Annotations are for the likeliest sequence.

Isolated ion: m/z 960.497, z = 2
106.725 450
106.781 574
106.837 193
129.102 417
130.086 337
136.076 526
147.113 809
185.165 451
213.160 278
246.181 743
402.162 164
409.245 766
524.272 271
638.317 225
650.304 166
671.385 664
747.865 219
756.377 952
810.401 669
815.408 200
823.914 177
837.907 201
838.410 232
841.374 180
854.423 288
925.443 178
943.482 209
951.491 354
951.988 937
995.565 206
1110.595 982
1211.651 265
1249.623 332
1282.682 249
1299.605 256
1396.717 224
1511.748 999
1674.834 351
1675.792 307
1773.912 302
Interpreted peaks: 129.102 -> y1-H2O, 130.086 -> y1-NH3, 136.076 -> imm(Y), 147.113 -> y1, 185.165 -> a2, 213.160 -> b2, 246.181 -> y2, 402.162 -> DTAN internal, 409.245 -> y3, 524.272 -> y4, 638.317 -> y5, 671.385 -> b6, 747.865 -> b14-NH3^2, 756.377 -> b14^2, 810.401 -> y7, 837.907 -> b15^2, 838.410 -> b15^2 isotope, 854.423 -> y15^2, 951.491 -> prec-H2O^2, 951.988 -> prec-NH3^2, 995.565 -> b9, 1110.595 -> b10, 1211.651 -> b11, 1249.623 -> y11, 1282.682 -> b12, 1396.717 -> b13, 1511.748 -> b14, 1674.834 -> b15
Interpretation: LVNSTRPNLDTANDYVK, 0.99
Theoretical neutral mass: 1918.9749 Da
Explained intensity: 80%
Bonds covered: 10 of 16
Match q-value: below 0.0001
Source protein: ATPase associated with various cellular activities AAA_3 (Celly_0467, F0R9I0)
Species: Cellulophaga lytica
Measured neutral mass: 1918.979 Da
Order not fixed by the main ion series: L1-V2, N3-R6, P7-L9

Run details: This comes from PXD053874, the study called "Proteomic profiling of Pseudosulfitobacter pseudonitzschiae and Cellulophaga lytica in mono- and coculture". Organisms in this study: Cellulophaga lytica and Pseudosulfitobacter pseudonitzschiae. Sample details: material: cells from agar colonies; medium: RMAR agar (1.2% agar). The proteins had been digested by trypsin. These are HCD spectra acquired on Orbitrap Exploris 480.